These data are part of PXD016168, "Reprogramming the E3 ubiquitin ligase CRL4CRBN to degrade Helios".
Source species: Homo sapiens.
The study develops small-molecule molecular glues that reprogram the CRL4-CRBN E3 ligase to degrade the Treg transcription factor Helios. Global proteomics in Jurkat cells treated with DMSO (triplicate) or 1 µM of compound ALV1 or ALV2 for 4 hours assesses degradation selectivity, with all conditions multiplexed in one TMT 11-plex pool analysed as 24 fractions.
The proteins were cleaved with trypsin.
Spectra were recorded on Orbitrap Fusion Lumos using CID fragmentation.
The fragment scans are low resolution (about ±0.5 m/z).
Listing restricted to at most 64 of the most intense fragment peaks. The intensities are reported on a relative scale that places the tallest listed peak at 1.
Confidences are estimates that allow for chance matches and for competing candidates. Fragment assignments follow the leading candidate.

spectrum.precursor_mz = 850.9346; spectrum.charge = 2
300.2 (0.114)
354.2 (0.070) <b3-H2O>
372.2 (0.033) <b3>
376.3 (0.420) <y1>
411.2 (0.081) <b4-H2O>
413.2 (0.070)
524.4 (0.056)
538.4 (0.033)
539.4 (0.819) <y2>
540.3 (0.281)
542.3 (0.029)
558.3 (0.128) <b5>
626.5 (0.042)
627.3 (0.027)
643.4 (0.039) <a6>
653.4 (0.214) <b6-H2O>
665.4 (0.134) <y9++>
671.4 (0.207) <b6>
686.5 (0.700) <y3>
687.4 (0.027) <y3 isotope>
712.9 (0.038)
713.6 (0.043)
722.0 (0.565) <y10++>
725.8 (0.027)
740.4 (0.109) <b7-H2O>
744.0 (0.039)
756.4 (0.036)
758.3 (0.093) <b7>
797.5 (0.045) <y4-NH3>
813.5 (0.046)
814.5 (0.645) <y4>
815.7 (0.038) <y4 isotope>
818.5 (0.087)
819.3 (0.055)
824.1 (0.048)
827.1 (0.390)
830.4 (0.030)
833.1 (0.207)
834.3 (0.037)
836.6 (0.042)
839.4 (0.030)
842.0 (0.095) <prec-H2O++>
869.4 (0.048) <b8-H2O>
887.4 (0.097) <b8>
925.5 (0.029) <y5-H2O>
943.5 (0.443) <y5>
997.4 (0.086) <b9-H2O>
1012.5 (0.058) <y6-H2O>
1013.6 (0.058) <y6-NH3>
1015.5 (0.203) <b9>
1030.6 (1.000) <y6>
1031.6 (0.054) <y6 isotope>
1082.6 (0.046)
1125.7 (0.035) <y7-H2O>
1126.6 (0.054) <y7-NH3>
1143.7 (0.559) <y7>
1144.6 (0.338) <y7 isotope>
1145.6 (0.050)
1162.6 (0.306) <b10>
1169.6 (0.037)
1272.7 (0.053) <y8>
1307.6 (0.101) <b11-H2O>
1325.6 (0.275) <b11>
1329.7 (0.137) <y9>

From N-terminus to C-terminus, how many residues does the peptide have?
It contains 12 residues.

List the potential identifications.
- EELGELSEQFYK(tmt) | near certain

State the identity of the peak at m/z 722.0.
It is y10++ at m/z 722.0: the last 10 residues (LGELSEQFYK), charge 2+.

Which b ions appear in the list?
b3, b5, b6, b7, b8, b9, b10 and b11.

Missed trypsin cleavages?
No site was missed.

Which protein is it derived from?
Lon protease homolog 2, peroxisomal (LONP2, Q86WA8), residues 141 to 152.